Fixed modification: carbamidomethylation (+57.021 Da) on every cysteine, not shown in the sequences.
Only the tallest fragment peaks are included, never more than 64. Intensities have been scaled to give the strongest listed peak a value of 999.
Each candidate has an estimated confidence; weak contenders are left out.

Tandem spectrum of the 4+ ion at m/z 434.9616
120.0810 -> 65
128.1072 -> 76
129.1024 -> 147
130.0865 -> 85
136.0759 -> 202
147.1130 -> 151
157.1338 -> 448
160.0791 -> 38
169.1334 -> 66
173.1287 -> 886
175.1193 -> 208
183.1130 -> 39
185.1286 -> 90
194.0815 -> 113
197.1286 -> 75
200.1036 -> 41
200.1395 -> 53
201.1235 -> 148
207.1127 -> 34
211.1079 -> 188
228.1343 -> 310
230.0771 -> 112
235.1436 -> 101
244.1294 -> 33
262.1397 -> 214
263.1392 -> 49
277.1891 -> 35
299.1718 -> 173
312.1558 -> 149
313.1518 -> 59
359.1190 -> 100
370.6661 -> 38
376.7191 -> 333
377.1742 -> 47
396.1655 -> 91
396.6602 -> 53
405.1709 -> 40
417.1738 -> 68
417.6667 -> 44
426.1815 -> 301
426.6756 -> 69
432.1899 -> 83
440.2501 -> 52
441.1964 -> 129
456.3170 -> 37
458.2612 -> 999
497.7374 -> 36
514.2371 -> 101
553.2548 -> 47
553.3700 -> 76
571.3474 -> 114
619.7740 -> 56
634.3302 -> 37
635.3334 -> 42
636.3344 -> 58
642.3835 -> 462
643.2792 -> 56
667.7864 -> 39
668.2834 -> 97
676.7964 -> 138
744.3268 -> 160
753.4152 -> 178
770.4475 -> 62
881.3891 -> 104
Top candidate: TVAINDELHTEHSDR
How sure: near certain, 99%
Lower-ranked matches: none close
Molecular formula: C71H113N23O28 | Theoretical neutral mass: 1735.8125 Da | Matched intensity: 30% | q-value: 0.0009 | Organism: Caenorhabditis elegans | Termini: one end was not made by the enzyme
Matched peaks:
175.1193 y1
377.1742 y3
514.2371 y4
643.2792 y5
744.3268 y6
881.3891 y7
441.1964 y7 2+
497.7374 y8 2+
619.7740 y10 2+
676.7964 y11 2+
201.1235 b2
432.1899 y7-H2O 2+
553.2548 y9-H2O 2+
667.7864 y11-H2O 2+
668.2834 y11-NH3 2+
183.1130 b2-H2O
173.1287 a2
299.1718 AIN internal
359.1190 NDE internal

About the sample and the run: The study's record names Caenorhabditis elegans and Homo sapiens. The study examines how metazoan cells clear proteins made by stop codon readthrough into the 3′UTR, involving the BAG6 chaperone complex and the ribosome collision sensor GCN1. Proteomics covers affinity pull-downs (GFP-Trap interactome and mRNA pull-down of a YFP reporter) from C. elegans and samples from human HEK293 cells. Proteolysis: trypsin. Instrument: Q Exactive HF, HCD.